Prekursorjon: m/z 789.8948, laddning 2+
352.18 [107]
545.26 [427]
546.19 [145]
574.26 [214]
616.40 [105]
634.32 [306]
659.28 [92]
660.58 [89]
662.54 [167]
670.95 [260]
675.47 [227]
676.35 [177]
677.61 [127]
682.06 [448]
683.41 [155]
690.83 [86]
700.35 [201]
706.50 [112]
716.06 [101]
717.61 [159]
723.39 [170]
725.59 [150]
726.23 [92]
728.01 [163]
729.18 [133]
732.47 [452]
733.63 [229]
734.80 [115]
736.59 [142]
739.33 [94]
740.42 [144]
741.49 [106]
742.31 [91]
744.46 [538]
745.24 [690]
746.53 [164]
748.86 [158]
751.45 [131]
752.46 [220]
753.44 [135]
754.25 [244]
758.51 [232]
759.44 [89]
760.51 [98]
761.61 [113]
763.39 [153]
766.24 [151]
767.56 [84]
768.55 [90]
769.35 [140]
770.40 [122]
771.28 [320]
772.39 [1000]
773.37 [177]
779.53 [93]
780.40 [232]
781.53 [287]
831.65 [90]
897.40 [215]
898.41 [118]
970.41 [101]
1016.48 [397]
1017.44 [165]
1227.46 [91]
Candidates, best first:
* THIQEC(cam)KHPSVSR	99%
Modified residues: carbamidomethylation on C6 | Theoretical neutral mass: 1577.7733 Da | Precursor mass error: +1.1 ppm | Share of listed intensity explained: 20% | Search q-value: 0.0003 | Source protein: Mucolipin-1 (Mcoln1, Q99J21) | Organism: Mus musculus | Measured neutral mass: 1577.775 Da | Order not fixed by the main ion series: Q4-E5, P9-R13
Annotation: 545.26: y5; 682.06: y6; 970.41: y8; 1227.46: y10; 670.95: y11++; 739.33: y12++; 352.18: b3; 769.35: b6; 897.40: b7; 1016.48: b8-H2O; 546.19: y5 iso1; 898.41: b7 iso1

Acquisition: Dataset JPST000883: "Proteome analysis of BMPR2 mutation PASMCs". Taxon: Mus musculus. Sample conditions: material: pulmonary artery smooth muscle cells; genotype: BMPR2 mutant, PERK conditional knockout; treatment: hypoxia. The digestion used trypsin. Tandem mass spectra were obtained on Orbitrap Fusion ETD. Low-resolution MS/MS; allow 0.5 m/z on fragment masses.